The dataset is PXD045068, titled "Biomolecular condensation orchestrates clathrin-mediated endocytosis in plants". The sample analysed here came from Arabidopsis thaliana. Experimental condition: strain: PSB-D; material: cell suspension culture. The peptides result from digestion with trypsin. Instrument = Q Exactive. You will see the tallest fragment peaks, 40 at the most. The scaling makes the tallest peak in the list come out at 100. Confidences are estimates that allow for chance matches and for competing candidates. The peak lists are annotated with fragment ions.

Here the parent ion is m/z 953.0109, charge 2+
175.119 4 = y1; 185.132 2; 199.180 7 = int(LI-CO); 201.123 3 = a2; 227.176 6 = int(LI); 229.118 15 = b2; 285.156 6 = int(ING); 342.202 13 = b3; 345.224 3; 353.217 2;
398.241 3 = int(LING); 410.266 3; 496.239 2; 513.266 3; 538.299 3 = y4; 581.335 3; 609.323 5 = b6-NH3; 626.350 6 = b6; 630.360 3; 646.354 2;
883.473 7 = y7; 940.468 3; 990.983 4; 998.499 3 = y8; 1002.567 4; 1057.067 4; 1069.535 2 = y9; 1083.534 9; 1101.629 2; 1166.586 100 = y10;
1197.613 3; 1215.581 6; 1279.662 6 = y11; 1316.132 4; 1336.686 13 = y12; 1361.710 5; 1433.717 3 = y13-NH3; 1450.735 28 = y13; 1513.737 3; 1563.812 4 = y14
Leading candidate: VELINGLPADMTITVYR
P(correct): 99%
Modified residues: none
Theoretical neutral mass: 1904.0077 Da
Explained intensity: 77%
Bonds covered: 11 of 16
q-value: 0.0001